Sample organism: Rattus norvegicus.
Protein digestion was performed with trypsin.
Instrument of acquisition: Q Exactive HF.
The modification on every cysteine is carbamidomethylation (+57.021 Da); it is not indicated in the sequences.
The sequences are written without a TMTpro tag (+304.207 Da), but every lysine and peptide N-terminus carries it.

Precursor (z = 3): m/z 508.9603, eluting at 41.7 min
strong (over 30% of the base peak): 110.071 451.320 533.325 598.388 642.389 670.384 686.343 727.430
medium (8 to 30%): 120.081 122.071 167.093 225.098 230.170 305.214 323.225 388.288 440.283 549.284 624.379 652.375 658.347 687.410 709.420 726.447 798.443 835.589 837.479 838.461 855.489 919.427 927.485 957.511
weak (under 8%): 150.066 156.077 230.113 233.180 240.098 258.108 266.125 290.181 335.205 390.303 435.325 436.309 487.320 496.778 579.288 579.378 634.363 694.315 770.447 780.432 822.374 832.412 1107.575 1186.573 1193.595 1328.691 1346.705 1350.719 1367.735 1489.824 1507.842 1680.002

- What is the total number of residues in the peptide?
  It has 7 residues.

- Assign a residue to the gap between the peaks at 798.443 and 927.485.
  A gap of 129.042 fits glutamate (E), residue mass 129.043.

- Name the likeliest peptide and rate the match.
  LN[+0.9840]HQEFK
Certainty: very high
Other contenders: none close

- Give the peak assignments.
  110.07 (immonium H), 120.08 (immonium F), 230.11 (int(QE-CO)), 240.10 (int(QE-H2O)), 258.11 (int(QE)), 266.13 (int(HQ)), 305.21 (tag ion), 390.30 (a1), 451.32 (y1), 496.78 (y5++), 533.33 (b2), 598.39 (y2), 642.39 (a3), 652.38 (b3-H2O), 670.38 (b3), 709.42 (y3-H2O), 727.43 (y3), 770.45 (a4), 780.43 (b4-H2O), 798.44 (b4), 837.48 (y4-H2O), 838.46 (y4-NH3), 855.49 (y4), 927.49 (b5), 1107.58 (y6)

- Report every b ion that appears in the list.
  b2, b3, b4 and b5.

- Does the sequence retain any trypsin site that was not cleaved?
  There are none.

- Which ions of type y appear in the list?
  y1, y2, y3, y4, y5 and y6.